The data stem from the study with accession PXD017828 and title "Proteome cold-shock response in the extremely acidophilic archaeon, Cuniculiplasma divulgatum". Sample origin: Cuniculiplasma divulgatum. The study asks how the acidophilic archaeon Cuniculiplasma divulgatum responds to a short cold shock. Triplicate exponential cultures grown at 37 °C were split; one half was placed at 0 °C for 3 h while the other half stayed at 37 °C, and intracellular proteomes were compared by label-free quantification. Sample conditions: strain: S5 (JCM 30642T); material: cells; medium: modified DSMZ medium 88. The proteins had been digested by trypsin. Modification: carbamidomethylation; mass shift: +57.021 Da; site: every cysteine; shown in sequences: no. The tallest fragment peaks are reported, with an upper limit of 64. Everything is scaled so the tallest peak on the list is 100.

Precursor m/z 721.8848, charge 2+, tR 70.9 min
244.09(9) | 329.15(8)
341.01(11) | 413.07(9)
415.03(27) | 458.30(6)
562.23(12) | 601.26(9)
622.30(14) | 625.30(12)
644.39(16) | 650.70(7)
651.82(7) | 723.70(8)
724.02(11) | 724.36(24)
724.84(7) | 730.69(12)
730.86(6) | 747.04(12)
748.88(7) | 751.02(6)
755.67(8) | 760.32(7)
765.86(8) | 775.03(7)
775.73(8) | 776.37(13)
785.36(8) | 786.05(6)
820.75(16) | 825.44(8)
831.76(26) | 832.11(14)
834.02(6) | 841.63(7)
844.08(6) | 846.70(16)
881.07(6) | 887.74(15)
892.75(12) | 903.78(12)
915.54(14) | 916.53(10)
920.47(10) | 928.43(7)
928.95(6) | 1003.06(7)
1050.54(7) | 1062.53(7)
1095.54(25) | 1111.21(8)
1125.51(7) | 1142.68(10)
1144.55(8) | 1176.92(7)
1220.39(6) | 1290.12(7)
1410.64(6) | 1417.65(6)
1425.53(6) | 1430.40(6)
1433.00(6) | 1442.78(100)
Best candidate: GNENLTAVWGLIR
Assignment confidence: 0.90
Alternative assignments: none in contention
Modifications: none | Intensity explained: 20% | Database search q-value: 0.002 | Residues whose order the peaks leave open: G1-E3, N4-L5, T6-V8, G10-R13
What each peak is: 458.30 [y(4)], 644.39 [y(5)], 915.54 [y(8)], 1142.68 [y(10)], 1442.78 [precursor]